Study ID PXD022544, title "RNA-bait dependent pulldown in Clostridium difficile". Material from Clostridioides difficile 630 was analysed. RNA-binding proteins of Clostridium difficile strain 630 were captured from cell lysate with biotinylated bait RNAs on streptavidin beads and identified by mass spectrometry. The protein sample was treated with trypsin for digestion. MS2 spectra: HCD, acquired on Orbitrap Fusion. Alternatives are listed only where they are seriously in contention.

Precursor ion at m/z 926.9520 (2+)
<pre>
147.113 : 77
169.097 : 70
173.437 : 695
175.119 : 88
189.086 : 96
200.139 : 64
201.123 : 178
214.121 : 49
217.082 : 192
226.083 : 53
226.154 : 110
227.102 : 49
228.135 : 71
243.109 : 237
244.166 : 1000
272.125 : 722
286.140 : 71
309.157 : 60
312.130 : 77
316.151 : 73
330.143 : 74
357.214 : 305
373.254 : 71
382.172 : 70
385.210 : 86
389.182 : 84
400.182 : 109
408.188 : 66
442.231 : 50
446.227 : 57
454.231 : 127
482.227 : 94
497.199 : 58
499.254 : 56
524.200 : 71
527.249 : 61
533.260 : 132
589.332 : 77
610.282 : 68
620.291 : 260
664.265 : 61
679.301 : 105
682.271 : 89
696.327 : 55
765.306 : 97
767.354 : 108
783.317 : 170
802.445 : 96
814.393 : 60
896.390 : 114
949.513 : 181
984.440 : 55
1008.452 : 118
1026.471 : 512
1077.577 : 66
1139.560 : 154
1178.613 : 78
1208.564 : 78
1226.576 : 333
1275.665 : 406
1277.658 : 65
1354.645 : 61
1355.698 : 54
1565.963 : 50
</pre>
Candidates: {"VGDINQSITGTFSSSDPK": 0.99}
Calculated mass: 1851.8850 Da
Bond coverage: 12 of 17
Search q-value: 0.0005
Source protein: DNA 3'-5' helicase (CD630_10380, Q18AN6)
Precursor neutral mass: 1851.889 Da
Stretches of unproven order: V1-D3, T9-T11, S15-D16
Ion assignments:
- y(1), 147.113
- y(2), 244.166
- y(4), 446.227
- y(5), 533.260
- y(6), 620.291
- y(7), 767.354
- y(10), 1026.471
- y(11), 1139.560
- y(12), 1226.576
- y(13), 1354.645
- b(3), 272.125
- b(4), 385.210
- b(5), 499.254
- y(2)-H2O, 226.154
- y(10)-H2O, 1008.452
- y(12)-H2O, 1208.564
- b(5)-NH3, 482.227
- b(6)-NH3, 610.282
- b(7)-H2O, 696.327
- a(4), 357.214
- int. IN-CO, 200.139
- int. SI, 201.123
- int. IN, 228.135
- int. NQ, 243.109
- int. GDI, 286.140
- int. NQS-H2O, 312.130
- int. NQS, 330.143
- int. GDIN, 400.182
Apparently also in the isolation window: SEAQGATKPSNM[Oxidation]DTAPTQFNVTDVVR (3+, m/z 927.45): y(1) 175.119, b(2) 217.082, y(3) 373.254, y(5) 589.332, y(7) 802.445, y(8) 949.513, y(9) 1077.577, y(10) 1178.613, y(11) 1275.665